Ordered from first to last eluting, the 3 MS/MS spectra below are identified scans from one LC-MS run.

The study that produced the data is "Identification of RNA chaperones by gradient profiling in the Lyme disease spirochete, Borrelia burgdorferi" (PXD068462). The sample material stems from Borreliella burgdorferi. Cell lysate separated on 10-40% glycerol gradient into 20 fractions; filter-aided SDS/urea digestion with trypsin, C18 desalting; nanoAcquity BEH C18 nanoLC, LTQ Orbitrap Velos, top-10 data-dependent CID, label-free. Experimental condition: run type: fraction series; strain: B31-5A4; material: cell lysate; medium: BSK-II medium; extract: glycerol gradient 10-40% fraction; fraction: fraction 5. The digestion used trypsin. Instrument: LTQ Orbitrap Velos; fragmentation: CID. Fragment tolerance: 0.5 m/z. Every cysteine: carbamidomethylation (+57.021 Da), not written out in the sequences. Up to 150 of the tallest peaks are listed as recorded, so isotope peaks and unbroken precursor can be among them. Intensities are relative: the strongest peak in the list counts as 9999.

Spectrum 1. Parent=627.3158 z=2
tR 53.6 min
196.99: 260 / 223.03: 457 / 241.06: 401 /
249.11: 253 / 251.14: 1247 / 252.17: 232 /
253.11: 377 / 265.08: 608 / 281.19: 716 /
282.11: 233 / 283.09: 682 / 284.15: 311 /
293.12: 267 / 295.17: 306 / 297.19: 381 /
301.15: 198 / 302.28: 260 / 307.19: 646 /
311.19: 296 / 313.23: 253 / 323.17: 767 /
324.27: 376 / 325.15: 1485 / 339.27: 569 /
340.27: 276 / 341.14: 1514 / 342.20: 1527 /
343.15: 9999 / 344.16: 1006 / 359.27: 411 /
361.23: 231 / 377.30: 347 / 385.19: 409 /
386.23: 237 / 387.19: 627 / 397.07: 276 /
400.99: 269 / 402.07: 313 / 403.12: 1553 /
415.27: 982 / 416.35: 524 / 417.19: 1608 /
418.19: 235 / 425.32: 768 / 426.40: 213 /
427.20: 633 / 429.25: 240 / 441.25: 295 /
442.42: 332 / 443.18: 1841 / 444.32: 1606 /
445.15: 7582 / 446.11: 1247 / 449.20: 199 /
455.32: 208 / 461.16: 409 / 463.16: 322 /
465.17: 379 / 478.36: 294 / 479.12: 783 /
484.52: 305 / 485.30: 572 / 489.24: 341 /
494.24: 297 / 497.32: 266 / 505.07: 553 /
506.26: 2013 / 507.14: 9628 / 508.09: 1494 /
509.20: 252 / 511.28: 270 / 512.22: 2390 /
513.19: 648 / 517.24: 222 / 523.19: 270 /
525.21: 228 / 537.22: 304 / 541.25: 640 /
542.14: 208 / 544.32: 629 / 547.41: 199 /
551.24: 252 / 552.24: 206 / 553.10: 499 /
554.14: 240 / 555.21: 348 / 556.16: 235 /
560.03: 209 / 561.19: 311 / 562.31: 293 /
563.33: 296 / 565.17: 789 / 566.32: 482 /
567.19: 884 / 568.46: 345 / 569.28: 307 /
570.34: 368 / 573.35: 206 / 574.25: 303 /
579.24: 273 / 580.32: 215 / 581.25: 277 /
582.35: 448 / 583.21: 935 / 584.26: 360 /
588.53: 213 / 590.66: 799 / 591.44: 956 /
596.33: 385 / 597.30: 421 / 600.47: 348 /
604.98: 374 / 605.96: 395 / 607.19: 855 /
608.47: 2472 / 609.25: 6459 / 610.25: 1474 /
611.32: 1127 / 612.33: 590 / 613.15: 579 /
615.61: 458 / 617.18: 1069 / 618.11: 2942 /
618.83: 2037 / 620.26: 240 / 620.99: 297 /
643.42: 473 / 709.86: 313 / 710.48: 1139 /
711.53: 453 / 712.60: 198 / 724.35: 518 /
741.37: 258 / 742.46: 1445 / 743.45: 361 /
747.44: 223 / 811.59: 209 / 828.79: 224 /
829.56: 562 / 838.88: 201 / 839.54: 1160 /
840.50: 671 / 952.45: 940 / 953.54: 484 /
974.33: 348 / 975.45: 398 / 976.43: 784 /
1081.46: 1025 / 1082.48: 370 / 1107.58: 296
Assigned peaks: 302.28 b3, 415.27 b4, 425.32 y3, 426.40 y3 iso1, 512.22 y4, 513.19 y4 iso1, 544.32 b5, 643.42 b6, 710.48 y6, 711.53 y6 iso1, 742.46 b7, 743.45 b7 iso1, 829.56 b8, 839.54 y7, 840.50 y7 iso1, 952.45 y8, 953.54 y8 iso1, 1081.46 y9, 1082.48 y9 iso1, 1107.58 b10
First choice: ATELEVVSYDK
Confidence: firm, 99%
Precursor mass error: -1.3 ppm; Intensity explained: 13%; Bond coverage: 8 of 10; Taxon: Borreliella burgdorferi; Order not fixed by the main ion series: A1-T2, Y9-D10

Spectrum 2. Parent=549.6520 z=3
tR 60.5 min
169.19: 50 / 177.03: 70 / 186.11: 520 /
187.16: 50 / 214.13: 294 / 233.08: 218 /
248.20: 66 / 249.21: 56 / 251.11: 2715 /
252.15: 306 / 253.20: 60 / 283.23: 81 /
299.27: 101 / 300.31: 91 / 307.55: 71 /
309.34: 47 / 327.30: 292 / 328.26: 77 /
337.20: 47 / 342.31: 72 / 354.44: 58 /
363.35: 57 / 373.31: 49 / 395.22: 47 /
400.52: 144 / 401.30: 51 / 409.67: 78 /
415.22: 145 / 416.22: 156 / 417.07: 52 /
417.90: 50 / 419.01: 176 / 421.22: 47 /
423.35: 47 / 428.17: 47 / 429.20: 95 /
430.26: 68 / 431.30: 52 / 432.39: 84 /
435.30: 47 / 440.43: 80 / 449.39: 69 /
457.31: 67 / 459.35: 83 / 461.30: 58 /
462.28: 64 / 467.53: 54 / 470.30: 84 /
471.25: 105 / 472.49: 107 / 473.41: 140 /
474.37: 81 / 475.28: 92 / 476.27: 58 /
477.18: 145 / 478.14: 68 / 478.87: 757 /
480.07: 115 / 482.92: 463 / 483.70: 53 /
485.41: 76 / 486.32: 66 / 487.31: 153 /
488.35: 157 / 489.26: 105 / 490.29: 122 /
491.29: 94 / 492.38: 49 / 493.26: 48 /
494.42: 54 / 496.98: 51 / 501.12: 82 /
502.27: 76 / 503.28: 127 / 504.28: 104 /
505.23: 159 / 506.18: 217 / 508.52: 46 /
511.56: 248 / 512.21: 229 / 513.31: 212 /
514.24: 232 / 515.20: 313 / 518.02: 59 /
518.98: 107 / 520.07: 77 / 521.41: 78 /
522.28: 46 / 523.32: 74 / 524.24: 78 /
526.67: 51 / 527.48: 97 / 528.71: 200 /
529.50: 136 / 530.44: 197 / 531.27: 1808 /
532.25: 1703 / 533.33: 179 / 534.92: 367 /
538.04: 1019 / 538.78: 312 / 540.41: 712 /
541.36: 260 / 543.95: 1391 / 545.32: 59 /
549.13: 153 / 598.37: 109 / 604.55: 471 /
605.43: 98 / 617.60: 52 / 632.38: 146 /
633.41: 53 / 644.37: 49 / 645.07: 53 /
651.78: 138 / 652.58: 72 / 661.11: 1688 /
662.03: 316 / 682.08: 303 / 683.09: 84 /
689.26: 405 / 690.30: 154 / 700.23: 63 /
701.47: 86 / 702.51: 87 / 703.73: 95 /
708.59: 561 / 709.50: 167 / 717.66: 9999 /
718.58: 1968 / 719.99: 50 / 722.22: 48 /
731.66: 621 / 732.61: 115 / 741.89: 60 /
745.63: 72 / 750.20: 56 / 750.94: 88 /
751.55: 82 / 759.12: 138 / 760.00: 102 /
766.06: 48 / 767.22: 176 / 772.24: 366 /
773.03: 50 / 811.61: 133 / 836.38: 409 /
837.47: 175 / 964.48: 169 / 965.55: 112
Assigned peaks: 186.11 a2, 214.13 b2, 327.30 b3, 482.92 y9^2, 538.04 y10-H2O^2 or b5-NH3, 543.95 prec-H2O^3, 604.55 y11^2, 661.11 y12^2, 689.26 y7, 690.30 y7 iso1, 717.66 y13^2, 836.38 y8, 837.47 y8 iso1
First choice: NVLIDKKFGSPTVTK
Confidence: firm, 98%
Precursor mass error: -3.7 ppm; Intensity explained: 41%; Bond coverage: 6 of 14; Taxon: Borreliella burgdorferi; Order not fixed by the main ion series: N1-V2, D5-K6, G9-K15

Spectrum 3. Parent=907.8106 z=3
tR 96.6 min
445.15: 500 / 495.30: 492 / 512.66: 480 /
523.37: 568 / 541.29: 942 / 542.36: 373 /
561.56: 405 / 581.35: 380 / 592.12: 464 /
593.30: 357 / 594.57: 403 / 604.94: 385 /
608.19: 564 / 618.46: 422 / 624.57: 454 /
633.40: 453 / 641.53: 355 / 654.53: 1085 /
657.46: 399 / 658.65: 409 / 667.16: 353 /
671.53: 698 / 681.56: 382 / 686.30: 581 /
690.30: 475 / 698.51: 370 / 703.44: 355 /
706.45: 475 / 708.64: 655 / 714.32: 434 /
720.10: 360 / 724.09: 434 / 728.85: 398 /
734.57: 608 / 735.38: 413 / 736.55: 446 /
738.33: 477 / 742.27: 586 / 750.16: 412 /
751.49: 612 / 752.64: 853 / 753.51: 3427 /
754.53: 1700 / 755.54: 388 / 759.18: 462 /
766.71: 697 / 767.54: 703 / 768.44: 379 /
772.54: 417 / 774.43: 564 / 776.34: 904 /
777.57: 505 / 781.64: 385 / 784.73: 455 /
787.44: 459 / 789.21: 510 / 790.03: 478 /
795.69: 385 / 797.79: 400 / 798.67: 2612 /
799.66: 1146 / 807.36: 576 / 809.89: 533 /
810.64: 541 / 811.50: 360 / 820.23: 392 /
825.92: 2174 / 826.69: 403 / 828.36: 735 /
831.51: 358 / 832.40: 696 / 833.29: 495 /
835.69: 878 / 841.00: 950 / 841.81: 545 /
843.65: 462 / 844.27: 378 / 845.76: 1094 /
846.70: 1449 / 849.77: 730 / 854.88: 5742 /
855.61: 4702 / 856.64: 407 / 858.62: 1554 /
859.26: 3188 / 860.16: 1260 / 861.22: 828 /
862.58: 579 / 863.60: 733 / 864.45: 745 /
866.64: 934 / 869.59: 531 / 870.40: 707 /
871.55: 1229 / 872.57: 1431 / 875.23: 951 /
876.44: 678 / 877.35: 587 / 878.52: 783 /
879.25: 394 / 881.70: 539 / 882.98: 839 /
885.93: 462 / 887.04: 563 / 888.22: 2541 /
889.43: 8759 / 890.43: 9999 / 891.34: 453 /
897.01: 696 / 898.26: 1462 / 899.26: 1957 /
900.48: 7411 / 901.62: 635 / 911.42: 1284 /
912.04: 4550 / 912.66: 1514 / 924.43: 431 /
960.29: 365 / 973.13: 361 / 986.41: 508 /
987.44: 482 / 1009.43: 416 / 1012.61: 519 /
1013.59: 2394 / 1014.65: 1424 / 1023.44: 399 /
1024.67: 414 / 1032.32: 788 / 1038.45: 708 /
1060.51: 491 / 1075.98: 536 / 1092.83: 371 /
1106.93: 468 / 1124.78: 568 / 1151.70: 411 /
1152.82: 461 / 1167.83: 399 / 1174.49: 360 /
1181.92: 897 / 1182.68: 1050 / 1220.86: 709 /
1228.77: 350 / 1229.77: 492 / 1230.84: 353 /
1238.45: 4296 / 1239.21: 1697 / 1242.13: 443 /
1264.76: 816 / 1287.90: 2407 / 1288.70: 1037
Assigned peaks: 798.67 b13^2, 854.88 b14^2, 900.48 y9, 901.62 y9 iso1, 911.42 b15^2, 924.43 b7, 1013.59 y10, 1014.65 y10 iso1, 1151.70 b9, 1181.92 b21^2, 1238.45 b22^2, 1264.76 b10, 1287.90 b23^2
First choice: ILYYQDKVQISDEIIPGSLADLVE
Confidence: good, 90%
Precursor mass error: -2.2 ppm; Intensity explained: 20%; Bond coverage: 9 of 23; Taxon: Borreliella burgdorferi; Order not fixed by the main ion series: I1-K7, V8-Q9, S11-E13, P16-D21